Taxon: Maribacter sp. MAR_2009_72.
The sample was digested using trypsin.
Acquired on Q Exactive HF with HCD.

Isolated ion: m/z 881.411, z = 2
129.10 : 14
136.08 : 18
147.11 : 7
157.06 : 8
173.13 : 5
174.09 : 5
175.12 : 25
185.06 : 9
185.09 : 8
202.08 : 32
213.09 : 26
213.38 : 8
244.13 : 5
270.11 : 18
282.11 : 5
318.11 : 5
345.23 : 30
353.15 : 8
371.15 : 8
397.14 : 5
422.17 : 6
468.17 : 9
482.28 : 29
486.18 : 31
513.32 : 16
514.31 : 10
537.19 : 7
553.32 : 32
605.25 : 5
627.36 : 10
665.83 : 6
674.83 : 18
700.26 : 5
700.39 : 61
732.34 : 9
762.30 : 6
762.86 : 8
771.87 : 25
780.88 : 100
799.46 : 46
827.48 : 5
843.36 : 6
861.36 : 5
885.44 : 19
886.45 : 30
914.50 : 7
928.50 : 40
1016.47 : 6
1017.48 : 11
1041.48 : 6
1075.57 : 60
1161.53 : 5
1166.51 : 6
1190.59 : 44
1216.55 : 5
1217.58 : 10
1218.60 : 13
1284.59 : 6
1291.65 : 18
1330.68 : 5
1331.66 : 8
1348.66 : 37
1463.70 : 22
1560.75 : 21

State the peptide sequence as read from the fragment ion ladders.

Charge 2+ and m/z 881.411 put the neutral mass of the precursor at 1760.807 Da.

Beginning at water plus a proton (19.018), read the y ions from the C-terminus:
y1 175.12: +156.10 = R
y3 345.23: +170.11 = a mass that would fit A + V, or G + L/I
y4 482.28: +137.05 = H
y5 553.32: +71.04 = A
y6 700.39: +147.07 = F
y7 799.46: +99.07 = V
y8 928.50: +129.04 = E
y9 1075.57: +147.07 = F
y10 1190.59: +115.02 = D
y11 1291.65: +101.06 = T
y12 1348.66: +57.01 = G
y13 1463.70: +115.04 = D
y14 1560.75: +97.05 = P
Spacing between the final y ion and MH+: 201.06 = a mass that would fit N + S

Putting the steps together: [gap 201.06]PDGTDFEVFAH[gap 170.11]R. This is not a full sequence.

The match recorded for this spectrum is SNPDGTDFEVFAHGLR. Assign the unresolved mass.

- SN: calculated 201.075, observed 201.06
- GL: calculated 170.106, observed 170.11
Peptide mass: 1760.812 Da (calculated).

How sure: 99%
What each peak is:
ion	m/z
a2	174.09
y1	175.12
b2-NH3	185.06
int PD-CO	185.09
b2	202.08
int PD	213.09
int PDG	270.11
b3-NH3	282.11
y3	345.23
int PDGT	371.15
b4-NH3	397.14
y4	482.28
int PDGTD	486.18
y5	553.32
y12-H2O++	665.83
y12++	674.83
y6	700.39
y13++	732.34
y14-H2O++	771.87
y14++	780.88
y7	799.46
y8	928.50
y9	1075.57
y10	1190.59
y11	1291.65
y12	1348.66
y13	1463.70
y14	1560.75